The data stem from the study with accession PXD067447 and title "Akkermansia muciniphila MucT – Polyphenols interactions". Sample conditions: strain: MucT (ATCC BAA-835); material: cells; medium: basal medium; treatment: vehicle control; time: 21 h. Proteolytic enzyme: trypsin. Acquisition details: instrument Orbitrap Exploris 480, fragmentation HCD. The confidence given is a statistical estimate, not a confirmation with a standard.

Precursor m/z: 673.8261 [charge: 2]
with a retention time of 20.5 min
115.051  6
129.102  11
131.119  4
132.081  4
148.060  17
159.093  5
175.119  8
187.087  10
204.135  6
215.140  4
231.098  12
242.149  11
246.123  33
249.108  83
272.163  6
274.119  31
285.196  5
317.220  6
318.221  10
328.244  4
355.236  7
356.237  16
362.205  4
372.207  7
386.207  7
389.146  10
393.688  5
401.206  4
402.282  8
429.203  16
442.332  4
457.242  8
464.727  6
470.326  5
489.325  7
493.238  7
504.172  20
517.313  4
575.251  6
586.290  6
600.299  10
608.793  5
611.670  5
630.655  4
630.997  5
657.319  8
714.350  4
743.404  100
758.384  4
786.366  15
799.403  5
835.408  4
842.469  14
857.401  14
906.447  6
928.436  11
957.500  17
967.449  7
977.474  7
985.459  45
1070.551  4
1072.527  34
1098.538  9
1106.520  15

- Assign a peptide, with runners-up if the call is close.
  DAKAAEAEAAGITE (high)

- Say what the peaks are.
  y1 = 148.060, y2-H2O = 231.098, int(AGI) = 242.149, y2 = 249.108, int(GIT) = 272.163, b4 = 386.207, b8²⁺ = 393.688, y4-H2O = 401.206, b9²⁺ = 429.203, b5 = 457.242, b10²⁺ = 464.727, b11²⁺ = 493.238, b6 = 586.290, b13²⁺ = 600.299, b7 = 657.319, b8 = 786.366, b9 = 857.401, b10 = 928.436, b11-H2O = 967.449, b11 = 985.459, a12 = 1070.551, b12 = 1098.538

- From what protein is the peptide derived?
  Polyribonucleotide nucleotidyltransferase (pnp, B2UNA9), residues 701 to 714.

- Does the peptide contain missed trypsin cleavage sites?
  1 (after K3).

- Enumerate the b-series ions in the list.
  b4, b5, b6, b7, b8, b9, b10, b11, b12 and b13.